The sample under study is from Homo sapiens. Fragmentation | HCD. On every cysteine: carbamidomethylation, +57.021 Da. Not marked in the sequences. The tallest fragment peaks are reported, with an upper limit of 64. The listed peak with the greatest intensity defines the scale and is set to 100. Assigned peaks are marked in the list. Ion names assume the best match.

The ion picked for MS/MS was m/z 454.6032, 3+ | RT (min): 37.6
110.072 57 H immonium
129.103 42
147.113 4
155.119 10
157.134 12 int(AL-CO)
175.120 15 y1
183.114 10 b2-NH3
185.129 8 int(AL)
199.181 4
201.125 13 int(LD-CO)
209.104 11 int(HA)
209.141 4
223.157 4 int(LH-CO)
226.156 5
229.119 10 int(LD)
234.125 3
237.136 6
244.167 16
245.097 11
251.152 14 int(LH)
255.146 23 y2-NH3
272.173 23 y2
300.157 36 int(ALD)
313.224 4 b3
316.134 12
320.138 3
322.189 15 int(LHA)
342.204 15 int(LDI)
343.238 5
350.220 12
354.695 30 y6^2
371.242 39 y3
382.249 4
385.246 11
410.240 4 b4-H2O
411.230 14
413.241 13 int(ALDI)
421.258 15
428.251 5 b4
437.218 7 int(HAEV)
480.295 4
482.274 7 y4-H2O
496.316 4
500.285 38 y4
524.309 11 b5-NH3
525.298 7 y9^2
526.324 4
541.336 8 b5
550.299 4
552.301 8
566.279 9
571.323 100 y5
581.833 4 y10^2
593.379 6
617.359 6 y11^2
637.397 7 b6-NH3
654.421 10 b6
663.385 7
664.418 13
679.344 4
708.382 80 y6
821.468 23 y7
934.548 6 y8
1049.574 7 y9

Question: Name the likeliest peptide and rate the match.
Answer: KALDILHAEVPR - 0.99

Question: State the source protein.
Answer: Phospholipase B1, membrane-associated (PLB1, Q6P1J6), residues 536 to 547.

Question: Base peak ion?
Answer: Ion y5 is the peak at m/z 571.323: the last 5 residues (AEVPR), charge 1+.

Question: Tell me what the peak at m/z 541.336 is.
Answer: What appears at m/z 541.336 is b5, namely the first 5 residues (KALDI), charge 1+.